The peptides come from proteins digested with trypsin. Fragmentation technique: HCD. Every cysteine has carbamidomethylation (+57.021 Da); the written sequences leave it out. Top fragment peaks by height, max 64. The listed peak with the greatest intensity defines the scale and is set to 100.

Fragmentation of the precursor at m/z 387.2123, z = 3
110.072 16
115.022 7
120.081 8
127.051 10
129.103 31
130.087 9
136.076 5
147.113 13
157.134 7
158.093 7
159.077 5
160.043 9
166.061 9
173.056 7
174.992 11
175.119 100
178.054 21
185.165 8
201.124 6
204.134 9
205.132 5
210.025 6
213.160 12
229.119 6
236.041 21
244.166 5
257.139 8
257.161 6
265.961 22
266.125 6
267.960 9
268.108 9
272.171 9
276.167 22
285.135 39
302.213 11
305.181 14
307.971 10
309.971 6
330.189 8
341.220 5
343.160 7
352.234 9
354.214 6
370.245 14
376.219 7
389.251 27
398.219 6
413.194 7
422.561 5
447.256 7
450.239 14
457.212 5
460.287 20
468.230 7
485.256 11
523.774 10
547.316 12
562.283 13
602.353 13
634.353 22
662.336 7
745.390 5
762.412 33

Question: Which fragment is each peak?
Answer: 175.119 -> y1, 276.167 -> y2, 389.251 -> y3, 460.287 -> y4, 547.316 -> y5, 634.353 -> y6, 762.412 -> y7, 450.239 -> y8^2+, 523.774 -> y9^2+, 398.219 -> b3, 158.093 -> y1-17, 745.390 -> y7-17, 413.194 -> int FHQ, 110.072 -> H immonium, 120.081 -> F immonium

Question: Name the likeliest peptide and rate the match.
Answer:
1. IFHQSSALTR 0.99

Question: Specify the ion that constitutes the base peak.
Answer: m/z 175.119 is assigned as y1, that is, the last residue (R), charge 1+.

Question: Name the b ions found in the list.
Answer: b3.

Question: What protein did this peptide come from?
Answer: Zinc finger protein 655 (ZNF655, Q8N720), residues 220 to 229.